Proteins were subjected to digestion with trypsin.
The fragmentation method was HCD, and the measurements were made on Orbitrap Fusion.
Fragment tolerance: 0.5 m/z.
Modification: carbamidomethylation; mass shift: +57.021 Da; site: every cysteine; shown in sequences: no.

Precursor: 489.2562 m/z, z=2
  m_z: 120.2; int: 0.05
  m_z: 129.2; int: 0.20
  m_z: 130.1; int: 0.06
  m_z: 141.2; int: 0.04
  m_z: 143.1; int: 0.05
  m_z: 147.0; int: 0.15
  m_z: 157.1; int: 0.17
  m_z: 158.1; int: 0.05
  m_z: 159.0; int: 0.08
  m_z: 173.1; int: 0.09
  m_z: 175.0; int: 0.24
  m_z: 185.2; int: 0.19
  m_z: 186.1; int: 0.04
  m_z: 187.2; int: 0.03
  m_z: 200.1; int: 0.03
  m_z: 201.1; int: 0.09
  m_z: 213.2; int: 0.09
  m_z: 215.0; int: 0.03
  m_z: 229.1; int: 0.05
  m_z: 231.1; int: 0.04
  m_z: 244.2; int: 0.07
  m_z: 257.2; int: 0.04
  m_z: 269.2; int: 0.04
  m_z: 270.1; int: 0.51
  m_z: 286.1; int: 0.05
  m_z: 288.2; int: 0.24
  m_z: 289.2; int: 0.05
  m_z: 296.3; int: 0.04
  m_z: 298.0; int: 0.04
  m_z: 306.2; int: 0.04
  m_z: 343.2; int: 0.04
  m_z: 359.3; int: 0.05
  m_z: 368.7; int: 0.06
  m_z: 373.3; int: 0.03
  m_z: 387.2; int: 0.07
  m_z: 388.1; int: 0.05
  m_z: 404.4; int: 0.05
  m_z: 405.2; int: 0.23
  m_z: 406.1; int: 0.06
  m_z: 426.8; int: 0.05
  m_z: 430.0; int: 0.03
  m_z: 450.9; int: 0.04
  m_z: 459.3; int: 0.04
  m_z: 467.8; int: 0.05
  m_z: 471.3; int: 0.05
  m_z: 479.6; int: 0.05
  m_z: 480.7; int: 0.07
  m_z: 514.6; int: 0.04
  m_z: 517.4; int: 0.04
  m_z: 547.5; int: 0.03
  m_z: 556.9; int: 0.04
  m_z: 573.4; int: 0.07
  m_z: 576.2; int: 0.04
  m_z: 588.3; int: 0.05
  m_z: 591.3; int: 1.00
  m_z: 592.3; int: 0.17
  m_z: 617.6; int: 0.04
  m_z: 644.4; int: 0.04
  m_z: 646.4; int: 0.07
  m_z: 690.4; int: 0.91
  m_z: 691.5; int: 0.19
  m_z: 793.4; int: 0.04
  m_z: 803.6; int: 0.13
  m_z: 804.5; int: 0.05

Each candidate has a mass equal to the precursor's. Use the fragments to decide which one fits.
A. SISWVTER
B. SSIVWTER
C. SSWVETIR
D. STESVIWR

B = SSIVWTER.

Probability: 99%
Ion assignments:
a2: 147.0
b2-H2O or y1-H2O: 157.1
Imm-W: 159.0
b2 or y1: 175.0
b3-H2O: 270.1
b3: 288.2
y3: 405.2
y3 isotope: 406.1
y4: 591.3
y4 isotope: 592.3
y5: 690.4
y5 isotope: 691.5
y6 or b7: 803.6